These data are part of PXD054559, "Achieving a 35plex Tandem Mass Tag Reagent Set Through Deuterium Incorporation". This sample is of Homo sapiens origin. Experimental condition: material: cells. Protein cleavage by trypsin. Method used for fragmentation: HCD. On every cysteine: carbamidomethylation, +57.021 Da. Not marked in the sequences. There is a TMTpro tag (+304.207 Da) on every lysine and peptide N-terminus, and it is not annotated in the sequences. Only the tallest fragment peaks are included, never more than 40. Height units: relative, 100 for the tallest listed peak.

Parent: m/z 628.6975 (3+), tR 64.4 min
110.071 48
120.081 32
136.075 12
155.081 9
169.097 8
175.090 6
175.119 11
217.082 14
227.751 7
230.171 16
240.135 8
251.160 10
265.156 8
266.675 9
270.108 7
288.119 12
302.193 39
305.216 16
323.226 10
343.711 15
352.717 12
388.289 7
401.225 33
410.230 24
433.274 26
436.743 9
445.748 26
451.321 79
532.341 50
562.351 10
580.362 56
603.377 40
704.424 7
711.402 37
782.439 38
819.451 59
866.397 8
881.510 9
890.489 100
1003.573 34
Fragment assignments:
890.489 b6
451.321 y1
819.451 b5
580.362 y2
532.341 b2
603.377 b3
782.439 y4
711.402 y3
1003.573 b7
433.274 b1
305.216 intact tag
217.082 int TD
288.119 int ATD
562.351 y2-H2O
881.510 y5
270.108 int ATD-H2O
704.424 b4
Putative IDs:
1. QVATDALVAMEK (confidence 0.99)
PTMs: only the fixed ones
Formula: C70[13C]14H144N16[15N]4O25S
Explained intensity: 62%
Bond coverage: 11 of 11
Observed mass: 1883.071 Da
Peptide ends: one end was not made by the enzyme